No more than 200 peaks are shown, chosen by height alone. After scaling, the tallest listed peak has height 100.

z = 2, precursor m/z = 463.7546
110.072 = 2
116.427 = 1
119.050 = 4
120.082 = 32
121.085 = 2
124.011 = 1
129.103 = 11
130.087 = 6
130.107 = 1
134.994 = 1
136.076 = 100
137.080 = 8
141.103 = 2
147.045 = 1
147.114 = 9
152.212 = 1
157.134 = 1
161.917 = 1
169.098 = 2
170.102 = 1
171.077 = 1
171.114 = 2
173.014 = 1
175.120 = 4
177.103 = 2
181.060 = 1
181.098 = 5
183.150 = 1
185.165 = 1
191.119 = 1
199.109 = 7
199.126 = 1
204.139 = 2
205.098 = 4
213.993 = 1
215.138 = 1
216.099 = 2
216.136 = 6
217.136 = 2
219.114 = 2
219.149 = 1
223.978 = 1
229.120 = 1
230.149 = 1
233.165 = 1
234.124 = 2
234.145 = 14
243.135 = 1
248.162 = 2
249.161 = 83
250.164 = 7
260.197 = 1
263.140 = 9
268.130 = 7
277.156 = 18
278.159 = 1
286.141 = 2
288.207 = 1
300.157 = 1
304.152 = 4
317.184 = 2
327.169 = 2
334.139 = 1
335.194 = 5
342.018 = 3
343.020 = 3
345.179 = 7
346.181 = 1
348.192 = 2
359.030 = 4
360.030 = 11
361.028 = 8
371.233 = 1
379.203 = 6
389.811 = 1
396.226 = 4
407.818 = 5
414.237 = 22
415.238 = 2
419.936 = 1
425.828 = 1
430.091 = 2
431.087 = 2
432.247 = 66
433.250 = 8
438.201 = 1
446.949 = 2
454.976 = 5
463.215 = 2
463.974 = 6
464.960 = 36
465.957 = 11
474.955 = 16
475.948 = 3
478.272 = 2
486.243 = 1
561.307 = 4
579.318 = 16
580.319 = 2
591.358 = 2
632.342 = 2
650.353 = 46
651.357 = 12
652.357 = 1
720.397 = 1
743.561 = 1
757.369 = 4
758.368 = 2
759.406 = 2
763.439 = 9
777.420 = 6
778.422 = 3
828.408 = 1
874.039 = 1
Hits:
1. YLAFPTSK: 0.99
Modified residues: none
Intensity explained: 69%
Bonds covered: 7 of 7
Stretches of unproven order: none
Assigned peaks: imm(Y) (136.076); a2 (249.161); y4 (432.247); y6 (650.353); imm(F) (120.082); y4-H2O (414.237); b2 (277.156); y5 (579.318); y2 (234.145); y6 isotope (651.357); y1-H2O (129.103); y1 (147.114); y7 (763.439); y4 isotope (433.250); imm(Y) isotope (137.080); a2 isotope (250.164); internal-PTS-H2O (268.130); internal-PT (199.109); y1-NH3 (130.087); y2-H2O (216.136); internal-PT-H2O (181.098); y3 (335.194); y5-H2O (561.307); internal-AF (219.114); y6-H2O (632.342); b3 (348.192); internal-PT-CO (171.114); internal-PTS (286.141); imm(F) isotope (121.085); y5 isotope (580.319); y4-H2O isotope (415.238); y3-H2O (317.184); internal-FPT (346.181); internal-AF-CO (191.119); y6 2nd isotope (652.357); b2 isotope (278.159); y1-H2O isotope (130.107)

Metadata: The biological material was derived from Homo sapiens. MS2 fragmentation method: HCD.